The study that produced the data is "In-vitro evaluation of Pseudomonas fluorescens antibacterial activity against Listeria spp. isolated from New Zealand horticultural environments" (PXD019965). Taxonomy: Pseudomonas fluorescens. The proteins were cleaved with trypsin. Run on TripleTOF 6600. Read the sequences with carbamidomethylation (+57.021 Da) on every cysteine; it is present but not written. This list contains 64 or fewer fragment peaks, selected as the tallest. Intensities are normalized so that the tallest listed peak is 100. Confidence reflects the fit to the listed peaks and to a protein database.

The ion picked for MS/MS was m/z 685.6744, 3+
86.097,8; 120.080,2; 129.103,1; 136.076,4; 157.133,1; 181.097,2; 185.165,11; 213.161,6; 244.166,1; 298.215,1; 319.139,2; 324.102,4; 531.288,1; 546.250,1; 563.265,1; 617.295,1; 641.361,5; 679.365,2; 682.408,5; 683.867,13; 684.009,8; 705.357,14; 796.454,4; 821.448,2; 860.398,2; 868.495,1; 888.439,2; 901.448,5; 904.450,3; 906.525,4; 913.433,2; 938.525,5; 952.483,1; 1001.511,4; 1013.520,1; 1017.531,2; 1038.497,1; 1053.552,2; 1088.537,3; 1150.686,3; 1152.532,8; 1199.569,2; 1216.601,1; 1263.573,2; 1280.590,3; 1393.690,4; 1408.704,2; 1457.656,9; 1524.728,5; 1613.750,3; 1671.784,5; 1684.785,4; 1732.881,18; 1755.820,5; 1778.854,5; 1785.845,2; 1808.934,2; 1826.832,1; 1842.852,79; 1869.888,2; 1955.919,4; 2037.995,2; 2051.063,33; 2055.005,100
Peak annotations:
y6	705.357
y9	1038.497
y11	1152.532
y12	1280.590
y13	1393.690
y14	1524.728
y15	1671.784
y16	1785.845
y17	1842.852
y18	1955.919
b2	213.161
b5	531.288
b10	1017.531
y1-H2O	129.103
y6-CH4SO	641.361
y11-CH4SO	1088.537
y12-CH4SO	1216.601
y12-NH3	1263.573
y17-CH4SO	1778.854
y17-NH3++	913.433
a2	185.165
p	2055.005
int(GNF)	319.139
imm(L/I)	86.097
imm(F)	120.080
Peptide: VIGNFMIQGGGFEPGM[Oxidation]KEK [0.98]
PTMs: oxidation on M16
Formula: C91H143N23O27S2
Precursor neutral mass: 2054.001 Da
Residues the ladder does not order: G11-E13, P14-K19